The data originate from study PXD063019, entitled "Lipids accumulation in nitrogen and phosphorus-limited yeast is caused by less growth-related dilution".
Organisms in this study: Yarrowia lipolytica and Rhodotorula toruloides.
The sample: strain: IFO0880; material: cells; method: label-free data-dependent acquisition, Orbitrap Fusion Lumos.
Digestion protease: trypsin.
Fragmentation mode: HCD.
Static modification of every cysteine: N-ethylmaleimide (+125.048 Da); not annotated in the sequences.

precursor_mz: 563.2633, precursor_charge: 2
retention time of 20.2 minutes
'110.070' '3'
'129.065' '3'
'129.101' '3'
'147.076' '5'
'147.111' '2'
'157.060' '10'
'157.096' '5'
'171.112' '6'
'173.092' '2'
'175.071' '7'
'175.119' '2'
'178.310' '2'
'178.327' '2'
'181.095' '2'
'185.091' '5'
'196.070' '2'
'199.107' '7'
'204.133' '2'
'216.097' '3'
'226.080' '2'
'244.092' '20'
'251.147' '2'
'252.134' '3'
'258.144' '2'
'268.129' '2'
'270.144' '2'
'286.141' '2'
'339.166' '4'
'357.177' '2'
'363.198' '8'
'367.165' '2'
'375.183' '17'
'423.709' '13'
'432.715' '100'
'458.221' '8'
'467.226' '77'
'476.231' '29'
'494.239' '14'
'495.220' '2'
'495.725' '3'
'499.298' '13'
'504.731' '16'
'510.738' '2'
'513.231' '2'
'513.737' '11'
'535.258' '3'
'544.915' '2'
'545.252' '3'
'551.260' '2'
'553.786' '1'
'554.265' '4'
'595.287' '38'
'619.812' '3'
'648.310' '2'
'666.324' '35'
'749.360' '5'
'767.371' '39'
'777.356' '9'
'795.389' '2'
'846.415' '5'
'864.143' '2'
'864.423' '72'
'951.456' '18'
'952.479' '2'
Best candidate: SSSPTATMSTR, confident
Modifications: none | Calculated mass: 1124.5132 Da | Error: -1.0 ppm | Matched intensity: 82% | Bonds covered: 8 of 10 | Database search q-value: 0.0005 | Order not shown by the fragments: S9-T10
Peak annotations:
'110.070' '3' <none>
'129.065' '3' <none>
'129.101' '3' <none>
'147.076' '5' <a2>
'147.111' '2' <none>
'157.060' '10' <b2-H2O>
'157.096' '5' <internal-SP-CO>
'171.112' '6' <internal-PT-CO>
'173.092' '2' <internal-TA>
'175.071' '7' <b2>
'175.119' '2' <y1>
'178.310' '2' <none>
'178.327' '2' <none>
'181.095' '2' <internal-PT-H2O>
'185.091' '5' <internal-SP>
'196.070' '2' <none>
'199.107' '7' <internal-PT>
'204.133' '2' <none>
'216.097' '3' <none>
'226.080' '2' <none>
'244.092' '20' <b3-H2O>
'251.147' '2' <none>
'252.134' '3' <internal-PTA-H2O>
'258.144' '2' <none>
'268.129' '2' <internal-SPT-H2O>
'270.144' '2' <internal-PTA>
'286.141' '2' <internal-SPT>
'339.166' '4' <none>
'357.177' '2' <internal-SPTA>
'363.198' '8' <y3>
'367.165' '2' <none>
'375.183' '17' <y7-H2O++>
'423.709' '13' <y8-H2O++>
'432.715' '100' <y8++>
'458.221' '8' <none>
'467.226' '77' <y9-H2O++>
'476.231' '29' <y9++>
'494.239' '14' <y4>
'495.220' '2' <none>
'495.725' '3' <none>
'499.298' '13' <none>
'504.731' '16' <none>
'510.738' '2' <y10-H2O++>
'513.231' '2' <b6-H2O>
'513.737' '11' <none>
'535.258' '3' <none>
'544.915' '2' <none>
'545.252' '3' <none>
'551.260' '2' <none>
'553.786' '1' <none>
'554.265' '4' <none>
'595.287' '38' <y5>
'619.812' '3' <none>
'648.310' '2' <y6-H2O>
'666.324' '35' <y6>
'749.360' '5' <y7-H2O>
'767.371' '39' <y7>
'777.356' '9' <none>
'795.389' '2' <none>
'846.415' '5' <y8-H2O>
'864.143' '2' <none>
'864.423' '72' <y8>
'951.456' '18' <y9>
'952.479' '2' <none>